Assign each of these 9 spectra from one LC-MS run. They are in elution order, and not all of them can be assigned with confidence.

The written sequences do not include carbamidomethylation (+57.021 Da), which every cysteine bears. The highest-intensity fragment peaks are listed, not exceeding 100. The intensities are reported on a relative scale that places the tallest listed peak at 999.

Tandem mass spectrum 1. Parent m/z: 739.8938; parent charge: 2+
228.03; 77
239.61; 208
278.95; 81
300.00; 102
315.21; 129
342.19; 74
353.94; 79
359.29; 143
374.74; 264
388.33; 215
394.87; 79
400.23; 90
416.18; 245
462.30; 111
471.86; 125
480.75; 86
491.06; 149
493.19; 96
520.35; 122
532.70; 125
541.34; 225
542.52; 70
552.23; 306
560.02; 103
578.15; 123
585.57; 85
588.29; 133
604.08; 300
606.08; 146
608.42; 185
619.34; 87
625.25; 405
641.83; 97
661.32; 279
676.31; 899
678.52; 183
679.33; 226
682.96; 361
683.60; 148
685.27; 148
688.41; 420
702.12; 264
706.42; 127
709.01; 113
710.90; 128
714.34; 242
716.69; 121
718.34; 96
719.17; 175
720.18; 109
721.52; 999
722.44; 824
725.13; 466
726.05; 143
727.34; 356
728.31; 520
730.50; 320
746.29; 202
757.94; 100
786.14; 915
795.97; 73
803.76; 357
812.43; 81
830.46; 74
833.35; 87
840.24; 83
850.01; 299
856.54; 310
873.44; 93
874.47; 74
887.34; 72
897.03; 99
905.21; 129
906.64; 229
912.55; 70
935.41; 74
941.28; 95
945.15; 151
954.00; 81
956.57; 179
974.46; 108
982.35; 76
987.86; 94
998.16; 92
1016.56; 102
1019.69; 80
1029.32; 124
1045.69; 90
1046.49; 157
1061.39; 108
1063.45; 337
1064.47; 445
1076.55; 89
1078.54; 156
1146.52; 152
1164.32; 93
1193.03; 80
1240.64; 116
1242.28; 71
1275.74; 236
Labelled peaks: -
Sequences that fit: unassigned
Measured neutral mass: 1477.773 Da

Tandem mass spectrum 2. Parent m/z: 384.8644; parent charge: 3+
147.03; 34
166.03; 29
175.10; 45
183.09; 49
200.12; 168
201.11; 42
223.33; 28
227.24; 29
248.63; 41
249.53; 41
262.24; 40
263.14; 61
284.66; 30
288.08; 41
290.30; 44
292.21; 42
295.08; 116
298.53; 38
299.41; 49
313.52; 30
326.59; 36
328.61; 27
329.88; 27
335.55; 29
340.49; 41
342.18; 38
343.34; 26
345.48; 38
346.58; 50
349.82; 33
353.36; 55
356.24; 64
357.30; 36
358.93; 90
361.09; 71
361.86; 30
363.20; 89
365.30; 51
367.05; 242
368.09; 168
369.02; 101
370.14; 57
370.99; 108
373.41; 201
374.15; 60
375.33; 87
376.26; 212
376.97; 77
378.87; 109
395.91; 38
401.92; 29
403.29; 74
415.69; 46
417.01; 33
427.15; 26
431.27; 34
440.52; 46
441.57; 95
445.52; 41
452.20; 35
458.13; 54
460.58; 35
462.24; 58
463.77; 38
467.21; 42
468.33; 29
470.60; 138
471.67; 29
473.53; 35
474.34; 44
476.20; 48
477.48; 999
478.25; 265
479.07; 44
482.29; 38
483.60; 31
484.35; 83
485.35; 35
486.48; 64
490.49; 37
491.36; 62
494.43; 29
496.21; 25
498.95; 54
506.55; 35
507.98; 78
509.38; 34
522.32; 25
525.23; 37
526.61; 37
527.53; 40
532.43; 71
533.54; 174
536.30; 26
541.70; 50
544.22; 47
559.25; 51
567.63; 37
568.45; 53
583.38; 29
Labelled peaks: -
Sequences that fit: not identified
Measured neutral mass: 1151.571 Da

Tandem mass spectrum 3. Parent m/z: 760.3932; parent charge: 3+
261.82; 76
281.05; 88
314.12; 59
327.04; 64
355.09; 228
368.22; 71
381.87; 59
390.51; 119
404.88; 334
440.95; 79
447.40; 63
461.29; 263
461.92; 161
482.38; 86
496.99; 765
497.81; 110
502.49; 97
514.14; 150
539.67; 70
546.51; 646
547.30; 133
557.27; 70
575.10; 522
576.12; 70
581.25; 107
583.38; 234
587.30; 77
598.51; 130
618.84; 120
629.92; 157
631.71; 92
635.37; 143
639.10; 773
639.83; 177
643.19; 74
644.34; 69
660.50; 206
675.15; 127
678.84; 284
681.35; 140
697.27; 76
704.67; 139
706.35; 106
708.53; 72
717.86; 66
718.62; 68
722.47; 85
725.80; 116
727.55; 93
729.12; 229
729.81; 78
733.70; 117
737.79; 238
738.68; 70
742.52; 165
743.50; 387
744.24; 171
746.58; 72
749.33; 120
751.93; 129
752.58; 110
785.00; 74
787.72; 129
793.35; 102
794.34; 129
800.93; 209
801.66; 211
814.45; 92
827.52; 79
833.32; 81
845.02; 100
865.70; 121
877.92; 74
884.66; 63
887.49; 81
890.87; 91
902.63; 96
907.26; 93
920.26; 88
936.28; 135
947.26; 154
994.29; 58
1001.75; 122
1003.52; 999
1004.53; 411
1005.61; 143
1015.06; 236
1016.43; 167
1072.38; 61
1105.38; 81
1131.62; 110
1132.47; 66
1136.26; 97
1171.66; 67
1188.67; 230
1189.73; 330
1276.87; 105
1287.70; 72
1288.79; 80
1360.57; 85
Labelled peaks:
* 404.88 = b8^2
* 461.29 = b9^2
* 496.99 = b10^2
* 502.49 = y9^2
* 546.51 = b11^2
* 575.10 = b12^2
* 583.38 = b6-17
* 635.37 = y5
* 639.10 = b13^2
* 706.35 = y6
* 744.24 = b15^2
* 787.72 = b16^2
* 793.35 = y7
* 887.49 = b18^2
* 1003.52 = y9
* 1004.53 = y9 M+1
* 1131.62 = y10
* 1132.47 = y10 M+1
* 1171.66 = y11-17
* 1188.67 = y11
* 1276.87 = b13
* 1287.70 = y12
Sequences that fit:
#1 EADRGAHALAVGQPLSAEETTR - 95%
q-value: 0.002 | Measured neutral mass: 2278.158 Da | Order not fixed by the main ion series: E1-A8, P14-L15, E19-R22

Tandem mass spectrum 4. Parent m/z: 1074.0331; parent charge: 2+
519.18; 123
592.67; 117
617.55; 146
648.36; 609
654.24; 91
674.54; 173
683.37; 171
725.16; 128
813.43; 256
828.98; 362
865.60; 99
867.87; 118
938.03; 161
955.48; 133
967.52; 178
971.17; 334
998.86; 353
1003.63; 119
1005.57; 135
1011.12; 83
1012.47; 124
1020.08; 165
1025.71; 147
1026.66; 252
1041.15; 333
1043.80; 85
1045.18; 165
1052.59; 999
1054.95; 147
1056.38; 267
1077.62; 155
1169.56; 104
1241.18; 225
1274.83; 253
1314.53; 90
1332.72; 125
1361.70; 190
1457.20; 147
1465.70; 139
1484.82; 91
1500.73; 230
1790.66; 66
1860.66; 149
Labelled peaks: -
Sequences that fit: unidentified
Measured neutral mass: 2146.052 Da

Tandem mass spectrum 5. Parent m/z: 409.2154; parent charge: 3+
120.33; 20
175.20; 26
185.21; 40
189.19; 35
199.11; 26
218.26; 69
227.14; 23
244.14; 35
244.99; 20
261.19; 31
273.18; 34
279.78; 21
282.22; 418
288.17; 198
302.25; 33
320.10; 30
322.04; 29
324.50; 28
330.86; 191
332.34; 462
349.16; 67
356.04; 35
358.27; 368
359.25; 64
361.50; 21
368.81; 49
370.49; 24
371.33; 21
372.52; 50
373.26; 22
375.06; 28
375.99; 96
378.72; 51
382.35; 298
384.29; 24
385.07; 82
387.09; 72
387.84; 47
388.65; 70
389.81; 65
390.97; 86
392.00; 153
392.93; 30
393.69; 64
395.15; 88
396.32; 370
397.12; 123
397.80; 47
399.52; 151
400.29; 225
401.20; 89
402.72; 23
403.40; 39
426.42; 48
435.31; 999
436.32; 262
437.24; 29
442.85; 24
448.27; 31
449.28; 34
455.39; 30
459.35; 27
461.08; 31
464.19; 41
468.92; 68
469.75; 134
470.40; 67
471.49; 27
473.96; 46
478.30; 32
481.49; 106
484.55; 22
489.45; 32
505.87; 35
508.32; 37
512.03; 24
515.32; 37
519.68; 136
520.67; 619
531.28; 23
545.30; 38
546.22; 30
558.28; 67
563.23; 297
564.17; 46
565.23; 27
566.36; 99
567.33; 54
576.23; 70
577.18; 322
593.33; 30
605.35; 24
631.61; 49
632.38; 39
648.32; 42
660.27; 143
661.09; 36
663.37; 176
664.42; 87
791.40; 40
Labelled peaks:
* 175.20 = y1
* 282.22 = b4^2
* 288.17 = y2
* 320.10 = b2
* 330.86 = b5^2
* 332.34 = y5^2
* 396.32 = b6^2
* 435.31 = y3
* 436.32 = y3 M+1
* 448.27 = b3
* 469.75 = b7^2
* 563.23 = b4
* 564.17 = b4 M+1
* 566.36 = y4
* 660.27 = b5
* 661.09 = b5 M+1
* 663.37 = y5
* 664.42 = y5 M+1
* 791.40 = b6
Sequences that fit:
#1 YRQDPMFLR - 90%
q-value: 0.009 | Measured neutral mass: 1224.624 Da | Order not fixed by the main ion series: Y1-R2

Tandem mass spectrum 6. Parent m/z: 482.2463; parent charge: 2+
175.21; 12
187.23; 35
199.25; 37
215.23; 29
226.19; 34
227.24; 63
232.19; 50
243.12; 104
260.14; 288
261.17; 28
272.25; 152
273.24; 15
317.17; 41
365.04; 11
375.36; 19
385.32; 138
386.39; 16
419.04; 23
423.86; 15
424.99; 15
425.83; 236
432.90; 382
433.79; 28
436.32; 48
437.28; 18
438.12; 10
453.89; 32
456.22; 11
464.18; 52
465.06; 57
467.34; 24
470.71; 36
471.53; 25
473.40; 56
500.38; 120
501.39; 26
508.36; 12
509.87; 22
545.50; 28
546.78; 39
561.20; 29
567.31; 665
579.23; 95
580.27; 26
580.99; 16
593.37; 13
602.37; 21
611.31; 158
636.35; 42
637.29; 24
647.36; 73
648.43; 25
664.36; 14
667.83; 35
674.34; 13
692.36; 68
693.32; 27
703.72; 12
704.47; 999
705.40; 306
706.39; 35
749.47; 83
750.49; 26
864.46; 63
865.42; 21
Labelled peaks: -
Sequences that fit: no confident match
Measured neutral mass: 962.478 Da

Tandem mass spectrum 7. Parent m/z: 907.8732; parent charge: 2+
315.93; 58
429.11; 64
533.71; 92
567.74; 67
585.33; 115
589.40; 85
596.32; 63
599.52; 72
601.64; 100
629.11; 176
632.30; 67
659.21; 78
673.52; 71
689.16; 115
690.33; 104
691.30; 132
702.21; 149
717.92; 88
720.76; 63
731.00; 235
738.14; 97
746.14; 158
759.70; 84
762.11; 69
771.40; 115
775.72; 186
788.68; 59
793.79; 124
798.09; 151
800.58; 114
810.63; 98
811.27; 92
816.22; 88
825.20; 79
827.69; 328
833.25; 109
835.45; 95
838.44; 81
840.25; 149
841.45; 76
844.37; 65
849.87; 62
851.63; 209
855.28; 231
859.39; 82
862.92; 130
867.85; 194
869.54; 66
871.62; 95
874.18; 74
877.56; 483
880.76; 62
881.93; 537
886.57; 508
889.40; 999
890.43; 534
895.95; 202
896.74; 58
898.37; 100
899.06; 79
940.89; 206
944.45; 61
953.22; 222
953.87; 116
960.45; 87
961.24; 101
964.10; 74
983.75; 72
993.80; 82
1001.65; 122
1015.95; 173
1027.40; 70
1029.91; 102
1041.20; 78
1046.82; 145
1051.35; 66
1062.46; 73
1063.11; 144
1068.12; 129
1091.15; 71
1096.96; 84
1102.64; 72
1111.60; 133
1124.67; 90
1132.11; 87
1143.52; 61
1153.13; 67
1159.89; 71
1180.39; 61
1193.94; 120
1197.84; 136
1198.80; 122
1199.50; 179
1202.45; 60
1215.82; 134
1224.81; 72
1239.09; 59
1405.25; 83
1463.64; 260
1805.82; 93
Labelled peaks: -
Sequences that fit: none found
Measured neutral mass: 1813.732 Da

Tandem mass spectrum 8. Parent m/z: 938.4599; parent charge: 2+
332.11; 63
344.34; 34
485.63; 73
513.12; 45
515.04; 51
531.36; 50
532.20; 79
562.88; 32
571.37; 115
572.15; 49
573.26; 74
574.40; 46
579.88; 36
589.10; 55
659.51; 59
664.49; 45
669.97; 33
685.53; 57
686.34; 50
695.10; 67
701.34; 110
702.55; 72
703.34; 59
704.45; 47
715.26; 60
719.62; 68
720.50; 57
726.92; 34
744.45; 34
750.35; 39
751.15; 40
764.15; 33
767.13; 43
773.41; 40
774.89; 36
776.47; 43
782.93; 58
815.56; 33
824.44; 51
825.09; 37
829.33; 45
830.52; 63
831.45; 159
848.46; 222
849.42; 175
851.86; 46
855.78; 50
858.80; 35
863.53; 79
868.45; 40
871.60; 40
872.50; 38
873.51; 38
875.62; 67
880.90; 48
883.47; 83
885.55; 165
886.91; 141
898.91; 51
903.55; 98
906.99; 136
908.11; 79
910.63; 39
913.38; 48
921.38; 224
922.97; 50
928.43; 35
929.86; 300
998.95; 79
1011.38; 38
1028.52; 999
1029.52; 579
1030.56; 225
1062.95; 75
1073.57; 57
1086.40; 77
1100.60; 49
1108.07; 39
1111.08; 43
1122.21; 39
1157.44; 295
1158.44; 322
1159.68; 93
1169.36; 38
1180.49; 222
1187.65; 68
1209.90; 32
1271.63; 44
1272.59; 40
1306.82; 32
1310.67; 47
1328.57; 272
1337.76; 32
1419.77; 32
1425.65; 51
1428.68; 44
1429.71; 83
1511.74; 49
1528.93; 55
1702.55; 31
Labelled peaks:
* 332.11 = b3-17
* 531.36 = b5-18
* 532.20 = b5-17
* 701.34 = b7-18
* 773.41 = y6
* 830.52 = b8-18
* 831.45 = b8-17
* 848.46 = b8
* 913.38 = y8-18
* 928.43 = b9-17
* 929.86 = precursor-18^2
* 1028.52 = y9
* 1029.52 = y9 M+1
* 1157.44 = y10
* 1310.67 = y12-17
* 1337.76 = b13
* 1428.68 = y13
Sequences that fit:
#1 QGYVTGLEPGTSFSYNR - 99%
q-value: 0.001 | Measured neutral mass: 1874.905 Da | Order not fixed by the main ion series: Q1-V4, T5-L7, P9-T11, S12-F13, S14-R17

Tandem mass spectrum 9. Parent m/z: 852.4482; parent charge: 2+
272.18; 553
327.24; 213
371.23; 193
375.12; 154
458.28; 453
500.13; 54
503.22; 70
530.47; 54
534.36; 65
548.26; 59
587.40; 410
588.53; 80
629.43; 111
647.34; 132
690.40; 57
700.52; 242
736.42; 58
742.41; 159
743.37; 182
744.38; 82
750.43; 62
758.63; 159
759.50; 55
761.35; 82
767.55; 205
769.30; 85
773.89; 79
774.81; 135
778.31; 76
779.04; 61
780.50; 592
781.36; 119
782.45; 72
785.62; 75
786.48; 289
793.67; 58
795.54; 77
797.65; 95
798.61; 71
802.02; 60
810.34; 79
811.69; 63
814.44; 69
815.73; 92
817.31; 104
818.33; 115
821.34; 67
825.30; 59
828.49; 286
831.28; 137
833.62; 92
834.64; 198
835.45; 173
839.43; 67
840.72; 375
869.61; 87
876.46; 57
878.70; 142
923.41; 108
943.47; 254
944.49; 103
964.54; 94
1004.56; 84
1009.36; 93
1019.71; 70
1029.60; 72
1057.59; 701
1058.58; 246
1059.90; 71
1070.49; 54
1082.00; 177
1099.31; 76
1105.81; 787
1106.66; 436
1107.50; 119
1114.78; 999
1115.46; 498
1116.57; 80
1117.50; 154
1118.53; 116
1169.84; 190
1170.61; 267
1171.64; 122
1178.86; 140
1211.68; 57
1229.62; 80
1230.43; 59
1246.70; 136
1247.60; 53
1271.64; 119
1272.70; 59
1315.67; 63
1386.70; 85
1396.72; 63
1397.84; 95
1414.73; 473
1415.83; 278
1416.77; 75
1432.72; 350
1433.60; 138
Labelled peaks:
* 272.18 = y2
* 371.23 = y3
* 458.28 = y4
* 534.36 = b5
* 587.40 = y5
* 588.53 = y5 M+1
* 629.43 = b6-18
* 647.34 = b6
* 700.52 = y6
* 743.37 = b7-18
* 761.35 = b7
* 767.55 = y13^2
* 828.49 = y7
* 876.46 = b8
* 943.47 = y8
* 944.49 = y8 M+1
* 1004.56 = b9
* 1057.59 = y9
* 1058.58 = y9 M+1
* 1117.50 = b10
* 1118.53 = b10 M+1
* 1170.61 = y10
* 1171.64 = y10 M+1
* 1229.62 = b11-17
* 1230.43 = b11-17 M+1
* 1246.70 = b11
* 1247.60 = b11 M+1
* 1271.64 = y11
* 1272.70 = y11 M+1
* 1315.67 = b12-18
* 1386.70 = y12
* 1414.73 = b13-18
* 1415.83 = b13-18 M+1
* 1432.72 = b13
* 1433.60 = b13 M+1
Sequences that fit:
#1 VAFDTLNDQLESVPR - 95%
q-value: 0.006 | Measured neutral mass: 1702.882 Da | Order not fixed by the main ion series: V1-A2, P14-R15

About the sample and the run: Recorded for this sample: organism: Azotobacter chroococcum; strain: NCIMB 8003; material: cells. Digested with trypsin. Acquisition details: instrument Orbitrap Fusion, fragmentation CID. Expect fragment mass errors of up to 0.5 m/z.